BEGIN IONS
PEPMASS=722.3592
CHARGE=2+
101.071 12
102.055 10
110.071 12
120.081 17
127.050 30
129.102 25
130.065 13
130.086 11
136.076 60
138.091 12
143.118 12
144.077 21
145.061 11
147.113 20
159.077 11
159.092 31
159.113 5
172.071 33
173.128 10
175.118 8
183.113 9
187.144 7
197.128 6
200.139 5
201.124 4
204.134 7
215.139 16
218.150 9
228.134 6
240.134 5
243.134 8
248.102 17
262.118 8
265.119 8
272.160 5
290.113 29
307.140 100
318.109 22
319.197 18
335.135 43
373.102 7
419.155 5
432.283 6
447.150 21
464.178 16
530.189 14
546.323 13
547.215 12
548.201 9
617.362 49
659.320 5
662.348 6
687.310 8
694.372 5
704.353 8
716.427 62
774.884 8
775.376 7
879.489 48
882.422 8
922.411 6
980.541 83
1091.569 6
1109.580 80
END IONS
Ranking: {"(+57.02)-NYETYVANITAK": "70%"}
What each peak is: 147.113 [y1], 218.150 [y2], 319.197 [y3], 432.283 [y4], 546.323 [y5], 617.362 [y6], 716.427 [y7], 879.489 [y8], 980.541 [y9], 1109.580 [y10], 172.071 [b1], 335.135 [b2], 464.178 [b3], 129.102 [y1-H2O], 130.086 [y1-NH3], 200.139 [y2-H2O], 201.124 [y2-NH3], 1091.569 [y10-H2O], 318.109 [b2-NH3], 447.150 [b3-NH3], 547.215 [b4-H2O], 548.201 [b4-NH3], 144.077 [a1], 307.140 [a2], 187.144 [internal IT-CO], 197.128 [internal IT-H2O], 215.139 [internal IT], 228.134 [internal NI], 265.119 [internal TY], 102.055 [E immonium], 136.076 [Y immonium]

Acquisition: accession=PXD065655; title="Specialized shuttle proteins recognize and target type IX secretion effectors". Species sampled: Flavobacterium johnsoniae. Sample details: strain: CJ1827 (streptomycin-resistant derivative of ATCC 17061); material: cell lysate; medium: Casitone Yeast Extract (CYE); extract: anti-GFP co-immunoprecipitation after DSSO cross-linking. The proteins were cleaved with trypsin. Data were collected on Q Exactive Plus. The software merged each recognised isotope cluster into one peak at charge 1.